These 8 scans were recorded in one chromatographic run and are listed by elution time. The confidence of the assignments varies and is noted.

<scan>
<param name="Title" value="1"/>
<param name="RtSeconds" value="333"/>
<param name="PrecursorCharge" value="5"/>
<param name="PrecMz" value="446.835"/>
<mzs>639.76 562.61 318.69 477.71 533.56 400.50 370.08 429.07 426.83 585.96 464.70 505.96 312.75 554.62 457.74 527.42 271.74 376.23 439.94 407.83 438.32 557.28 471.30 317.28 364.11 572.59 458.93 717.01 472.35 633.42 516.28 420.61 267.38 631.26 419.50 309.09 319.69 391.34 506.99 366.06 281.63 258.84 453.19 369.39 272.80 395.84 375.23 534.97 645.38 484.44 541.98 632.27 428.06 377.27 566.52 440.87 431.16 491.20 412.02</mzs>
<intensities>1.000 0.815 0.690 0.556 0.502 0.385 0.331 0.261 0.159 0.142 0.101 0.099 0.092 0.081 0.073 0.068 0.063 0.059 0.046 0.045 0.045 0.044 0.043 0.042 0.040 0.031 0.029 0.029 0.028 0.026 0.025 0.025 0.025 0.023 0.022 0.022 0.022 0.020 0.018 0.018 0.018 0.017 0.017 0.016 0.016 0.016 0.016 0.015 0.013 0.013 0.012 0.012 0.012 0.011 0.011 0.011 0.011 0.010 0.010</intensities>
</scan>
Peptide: not identified
Precursor neutral mass: 2229.139 Da

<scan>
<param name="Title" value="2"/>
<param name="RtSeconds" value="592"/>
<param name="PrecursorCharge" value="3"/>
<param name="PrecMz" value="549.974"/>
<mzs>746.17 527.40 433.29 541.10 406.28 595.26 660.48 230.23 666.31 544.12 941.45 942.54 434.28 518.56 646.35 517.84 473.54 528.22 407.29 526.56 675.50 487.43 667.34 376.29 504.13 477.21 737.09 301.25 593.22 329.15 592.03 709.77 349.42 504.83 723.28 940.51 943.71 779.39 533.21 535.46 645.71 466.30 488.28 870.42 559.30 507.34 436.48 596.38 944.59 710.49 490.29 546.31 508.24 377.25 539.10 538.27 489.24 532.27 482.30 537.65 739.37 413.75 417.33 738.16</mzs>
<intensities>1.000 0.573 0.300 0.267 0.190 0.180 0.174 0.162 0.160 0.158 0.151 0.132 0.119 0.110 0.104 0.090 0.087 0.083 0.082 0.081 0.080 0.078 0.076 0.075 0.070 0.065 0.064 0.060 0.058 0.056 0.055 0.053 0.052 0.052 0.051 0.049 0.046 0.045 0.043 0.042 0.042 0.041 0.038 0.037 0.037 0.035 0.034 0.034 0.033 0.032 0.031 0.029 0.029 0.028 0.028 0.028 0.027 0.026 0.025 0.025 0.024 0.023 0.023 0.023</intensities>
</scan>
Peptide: [TMT6plex]-VHELNEEIGK[TMT6plex] + a sodium ion in place of a proton (+21.982 Da) (site open)
Conf.: 90%
Precursor neutral mass: 1646.900 Da
Peaks accounted for:
m/z 301.25: a1
m/z 329.15: b1
m/z 376.29: y1
m/z 413.75: y5(2+)
m/z 433.29: y2
m/z 434.28: y2 13C
m/z 466.30: b2
m/z 487.43: b6(2+)
m/z 527.40: y7(2+)
m/z 544.12: precursor-18(3+)
m/z 546.31: y3
m/z 592.03: y8(2+)
m/z 595.26: b3
m/z 596.38: b3 13C
m/z 660.48: y9(2+)
m/z 675.50: y4
m/z 940.51: y6

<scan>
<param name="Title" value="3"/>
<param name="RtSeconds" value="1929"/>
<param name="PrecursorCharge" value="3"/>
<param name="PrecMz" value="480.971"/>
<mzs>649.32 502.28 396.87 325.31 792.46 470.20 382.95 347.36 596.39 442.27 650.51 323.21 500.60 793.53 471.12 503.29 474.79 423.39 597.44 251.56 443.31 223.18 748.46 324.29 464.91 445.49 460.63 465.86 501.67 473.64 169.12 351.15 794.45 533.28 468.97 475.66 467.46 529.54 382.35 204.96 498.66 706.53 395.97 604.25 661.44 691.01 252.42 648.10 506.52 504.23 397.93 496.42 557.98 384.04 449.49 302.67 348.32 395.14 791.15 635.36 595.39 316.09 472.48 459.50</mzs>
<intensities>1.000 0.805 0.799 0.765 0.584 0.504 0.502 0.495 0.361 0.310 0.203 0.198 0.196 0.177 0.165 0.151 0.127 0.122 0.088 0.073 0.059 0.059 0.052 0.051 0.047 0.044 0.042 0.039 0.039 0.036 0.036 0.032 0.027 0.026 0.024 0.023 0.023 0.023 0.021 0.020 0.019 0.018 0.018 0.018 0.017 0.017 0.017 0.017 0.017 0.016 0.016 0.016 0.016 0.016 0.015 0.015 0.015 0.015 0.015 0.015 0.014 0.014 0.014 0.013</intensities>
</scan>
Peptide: [TMT6plex]-LVPGPVFGS[Dehydrated]K[TMT6plex]
Conf.: 90%
Explained intensity: 77%
Bonds covered: 7 of 9
Source protein: Vesicular integral-membrane protein VIP36 (LMAN2, Q12907)
Precursor neutral mass: 1439.891 Da
Residues the ladder does not order: L1-V2, P3-G4
Peaks accounted for:
m/z 223.18: y2(2+)
m/z 325.31: y4(2+)
m/z 347.36: b5(2+)
m/z 396.87: b6(2+)
m/z 423.39: y6(2+)
m/z 442.27: b2
m/z 443.31: b2 13C
m/z 470.20: b7(2+)
m/z 500.60: y8(2+)
m/z 502.28: y3
m/z 503.29: y3 13C
m/z 533.28: b9(2+)
m/z 596.39: b4
m/z 597.44: b4 13C
m/z 649.32: y4
m/z 650.51: y4 13C
m/z 748.46: y5
m/z 792.46: b6
m/z 793.53: b6 13C

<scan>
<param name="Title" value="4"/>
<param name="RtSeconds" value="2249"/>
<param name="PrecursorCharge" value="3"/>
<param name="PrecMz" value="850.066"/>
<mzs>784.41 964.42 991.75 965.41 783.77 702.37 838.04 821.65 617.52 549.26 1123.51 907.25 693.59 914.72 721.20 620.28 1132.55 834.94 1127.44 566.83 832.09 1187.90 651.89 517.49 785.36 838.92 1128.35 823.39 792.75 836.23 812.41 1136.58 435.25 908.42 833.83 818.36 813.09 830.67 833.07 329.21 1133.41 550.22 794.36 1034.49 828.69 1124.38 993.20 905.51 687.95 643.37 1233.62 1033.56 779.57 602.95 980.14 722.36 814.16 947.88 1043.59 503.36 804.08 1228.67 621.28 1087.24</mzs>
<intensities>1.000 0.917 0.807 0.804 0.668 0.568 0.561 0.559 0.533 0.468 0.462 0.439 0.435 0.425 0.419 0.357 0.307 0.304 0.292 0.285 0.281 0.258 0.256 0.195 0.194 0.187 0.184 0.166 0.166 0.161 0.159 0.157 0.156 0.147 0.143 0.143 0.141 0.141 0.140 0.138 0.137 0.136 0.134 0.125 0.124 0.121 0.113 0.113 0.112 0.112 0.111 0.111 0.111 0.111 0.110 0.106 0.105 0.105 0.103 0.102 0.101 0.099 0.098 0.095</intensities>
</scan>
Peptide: [TMT6plex]-VSSPC[Carbamidomethyl]C[Carbamidomethyl]IVTSTYGWTANMER
Conf.: 99%
Explained intensity: 52%
Bonds covered: 14 of 19
Source protein: Heat shock protein HSP 90-beta (HSP90AB1, P08238)
Precursor neutral mass: 2547.176 Da
Residues the ladder does not order: P4-I7, E19-R20
Peaks accounted for:
m/z 329.21: b1
m/z 435.25: y3
m/z 503.36: b3
m/z 549.26: y4
m/z 550.22: y4 13C
m/z 620.28: y5
m/z 621.28: y5 13C
m/z 651.89: b10-18(2+)
m/z 702.37: b11-18(2+)
m/z 721.20: y6
m/z 722.36: y6 13C
m/z 783.77: b12-18(2+)
m/z 812.41: b13-18(2+)
m/z 821.65: b13(2+)
m/z 905.51: b14-18(2+)
m/z 907.25: y7
m/z 908.42: y7 13C
m/z 914.72: b14(2+)
m/z 964.42: y8
m/z 991.75: b16-18(2+)
m/z 1033.56: b7
m/z 1123.51: b18(2+)
m/z 1127.44: y9
m/z 1128.35: y9 13C
m/z 1132.55: b8
m/z 1133.41: b8 13C
m/z 1228.67: y10
m/z 1233.62: b9

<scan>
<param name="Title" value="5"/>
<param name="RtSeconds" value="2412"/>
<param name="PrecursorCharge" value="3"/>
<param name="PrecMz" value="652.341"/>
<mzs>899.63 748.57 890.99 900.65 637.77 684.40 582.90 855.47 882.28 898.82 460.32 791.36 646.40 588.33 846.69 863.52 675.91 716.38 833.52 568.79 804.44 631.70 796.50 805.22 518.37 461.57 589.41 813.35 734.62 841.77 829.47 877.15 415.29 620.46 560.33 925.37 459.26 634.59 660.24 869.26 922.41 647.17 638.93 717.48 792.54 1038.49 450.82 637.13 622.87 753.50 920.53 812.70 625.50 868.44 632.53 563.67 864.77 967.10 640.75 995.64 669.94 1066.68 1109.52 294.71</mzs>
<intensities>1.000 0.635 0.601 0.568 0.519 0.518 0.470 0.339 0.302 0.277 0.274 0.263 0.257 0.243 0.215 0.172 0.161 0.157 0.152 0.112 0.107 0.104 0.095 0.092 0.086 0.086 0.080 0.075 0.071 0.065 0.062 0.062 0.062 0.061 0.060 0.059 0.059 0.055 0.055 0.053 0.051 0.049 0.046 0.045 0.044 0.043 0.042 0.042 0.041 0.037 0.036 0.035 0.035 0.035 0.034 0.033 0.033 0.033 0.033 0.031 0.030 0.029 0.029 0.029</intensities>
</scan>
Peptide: [TMT6plex]-TQEQLALEMAELTAR with a sodium ion in place of a proton (+21.982 Da) (unlocalised)
Conf.: 90%
Source protein: Moesin (MSN, P26038)
Precursor neutral mass: 1954.001 Da
Peaks accounted for:
m/z 459.26: b2
m/z 460.32: y4
m/z 560.33: a3
m/z 582.90: b8(2+)
m/z 588.33: b3
m/z 620.46: y11(2+)
m/z 646.40: precursor-18(3+)
m/z 716.38: b4
m/z 717.48: b4 13C
m/z 748.57: b11(2+)
m/z 791.36: y7
m/z 792.54: y7 13C
m/z 829.47: b5
m/z 846.69: b13-18(2+)
m/z 855.47: b13(2+)
m/z 882.28: b14-18(2+)
m/z 890.99: b14(2+)
m/z 925.37: y8-17
m/z 1038.49: y9-17
m/z 1109.52: y10-17

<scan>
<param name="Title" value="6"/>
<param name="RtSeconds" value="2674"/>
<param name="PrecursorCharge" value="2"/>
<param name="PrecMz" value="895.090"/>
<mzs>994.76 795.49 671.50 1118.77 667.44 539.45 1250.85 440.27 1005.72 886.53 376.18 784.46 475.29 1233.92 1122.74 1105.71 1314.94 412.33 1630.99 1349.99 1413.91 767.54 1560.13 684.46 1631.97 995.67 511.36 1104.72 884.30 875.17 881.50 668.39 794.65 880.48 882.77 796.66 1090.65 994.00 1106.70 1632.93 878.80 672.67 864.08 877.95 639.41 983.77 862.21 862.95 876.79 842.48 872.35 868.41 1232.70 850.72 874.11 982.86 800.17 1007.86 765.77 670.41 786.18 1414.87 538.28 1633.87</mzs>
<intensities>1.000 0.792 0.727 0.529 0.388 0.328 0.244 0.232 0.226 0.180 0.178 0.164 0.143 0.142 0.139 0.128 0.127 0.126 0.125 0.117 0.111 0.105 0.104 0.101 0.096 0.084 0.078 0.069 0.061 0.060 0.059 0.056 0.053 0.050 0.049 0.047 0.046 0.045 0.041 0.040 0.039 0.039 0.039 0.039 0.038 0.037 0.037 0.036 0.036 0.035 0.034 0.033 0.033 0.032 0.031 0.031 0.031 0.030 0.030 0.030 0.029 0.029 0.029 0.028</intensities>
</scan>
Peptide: [TMT6plex]-PLVQQPILPVVK[TMT6plex]
Conf.: 99%
Explained intensity: 80%
Bonds covered: 8 of 11
Source protein: RNA-binding protein 26 (RBM26, Q5T8P6)
Precursor neutral mass: 1788.165 Da
Residues the ladder does not order: P1-L2, P6-I7, P9-V10
Peaks accounted for:
m/z 376.18: y1
m/z 412.33: a2
m/z 440.27: b2
m/z 475.29: y2
m/z 511.36: a3
m/z 539.45: b3
m/z 639.41: a4
m/z 667.44: b4
m/z 668.39: b4 13C
m/z 671.50: y4
m/z 672.67: y4 13C
m/z 767.54: a5 or y5-17
m/z 784.46: y5
m/z 795.49: b5
m/z 796.66: b5 13C
m/z 880.48: y6-17
m/z 994.76: y7
m/z 995.67: y7 13C
m/z 1005.72: b7
m/z 1090.65: a8
m/z 1104.72: y8-18
m/z 1105.71: y8-17
m/z 1106.70: y8-17 13C
m/z 1118.77: b8
m/z 1122.74: y8
m/z 1233.92: y9-17
m/z 1250.85: y9
m/z 1314.94: b10
m/z 1349.99: y10
m/z 1413.91: b11
m/z 1414.87: b11 13C

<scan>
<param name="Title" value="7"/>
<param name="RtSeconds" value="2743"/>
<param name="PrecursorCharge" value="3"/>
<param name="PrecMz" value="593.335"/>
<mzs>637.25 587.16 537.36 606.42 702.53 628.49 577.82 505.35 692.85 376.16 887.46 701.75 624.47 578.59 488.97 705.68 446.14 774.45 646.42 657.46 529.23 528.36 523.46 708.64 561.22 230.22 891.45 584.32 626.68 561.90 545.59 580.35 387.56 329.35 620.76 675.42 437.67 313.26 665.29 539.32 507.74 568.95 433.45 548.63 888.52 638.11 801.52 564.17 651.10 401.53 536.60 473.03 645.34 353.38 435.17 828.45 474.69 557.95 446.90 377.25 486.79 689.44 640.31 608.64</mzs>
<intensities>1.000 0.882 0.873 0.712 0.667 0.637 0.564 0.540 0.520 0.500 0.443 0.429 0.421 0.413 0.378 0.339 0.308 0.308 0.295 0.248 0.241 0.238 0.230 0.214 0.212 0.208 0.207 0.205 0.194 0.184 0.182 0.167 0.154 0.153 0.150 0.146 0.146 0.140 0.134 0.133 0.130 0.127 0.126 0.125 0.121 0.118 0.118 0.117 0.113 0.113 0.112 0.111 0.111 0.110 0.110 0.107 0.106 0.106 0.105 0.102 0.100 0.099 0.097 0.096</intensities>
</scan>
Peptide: [TMT6plex]-DDGSAVIWVT[Dehydrated]FK[TMT6plex]
Conf.: 70%
Precursor neutral mass: 1776.983 Da
Peaks accounted for:
m/z 376.16: y1
m/z 377.25: y1 13C
m/z 505.35: y2-18
m/z 523.46: y2
m/z 537.36: b8(2+)
m/z 577.82: b9-18(2+)
m/z 587.16: b9(2+)
m/z 606.42: y3
m/z 628.49: b10(2+)
m/z 675.42: b5
m/z 701.75: b11(2+)
m/z 705.68: y4
m/z 774.45: b6
m/z 887.46: b7
m/z 888.52: b7 13C
m/z 891.45: y5

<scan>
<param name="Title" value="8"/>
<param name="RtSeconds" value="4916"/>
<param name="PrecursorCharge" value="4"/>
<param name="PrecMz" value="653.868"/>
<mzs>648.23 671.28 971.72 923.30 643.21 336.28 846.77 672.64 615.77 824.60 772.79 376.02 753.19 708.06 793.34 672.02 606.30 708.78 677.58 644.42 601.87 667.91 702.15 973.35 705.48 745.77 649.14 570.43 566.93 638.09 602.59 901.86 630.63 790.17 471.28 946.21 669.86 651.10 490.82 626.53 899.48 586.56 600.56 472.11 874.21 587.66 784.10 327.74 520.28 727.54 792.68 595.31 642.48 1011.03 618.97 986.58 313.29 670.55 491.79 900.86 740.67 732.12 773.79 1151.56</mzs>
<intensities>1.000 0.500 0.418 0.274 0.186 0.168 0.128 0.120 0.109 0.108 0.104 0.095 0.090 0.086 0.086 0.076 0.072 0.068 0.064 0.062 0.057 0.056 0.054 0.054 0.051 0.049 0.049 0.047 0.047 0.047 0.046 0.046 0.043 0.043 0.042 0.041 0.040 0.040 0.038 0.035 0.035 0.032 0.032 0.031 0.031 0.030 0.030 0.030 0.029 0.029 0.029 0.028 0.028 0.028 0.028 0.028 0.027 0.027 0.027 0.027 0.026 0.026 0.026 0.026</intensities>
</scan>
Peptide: not identified
Precursor neutral mass: 2611.443 Da

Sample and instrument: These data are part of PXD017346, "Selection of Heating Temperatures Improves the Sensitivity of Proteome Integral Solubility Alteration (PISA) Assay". Source organism: Homo sapiens. The study evaluates how the choice of heating temperatures affects the sensitivity of the proteome integral solubility alteration (PISA) thermal shift assay. Human cell line lysate was treated with a ligand (here 10 mM NAD) or control, heated at selected temperatures (52 and 54 °C), and the soluble fractions were compared by TMT-based quantitative proteomics. Experimental condition: material: cell line lysate. Cleaved with trypsin. Spectra from Orbitrap Fusion, fragmentation method CID. Fragment tolerance: 0.5 m/z.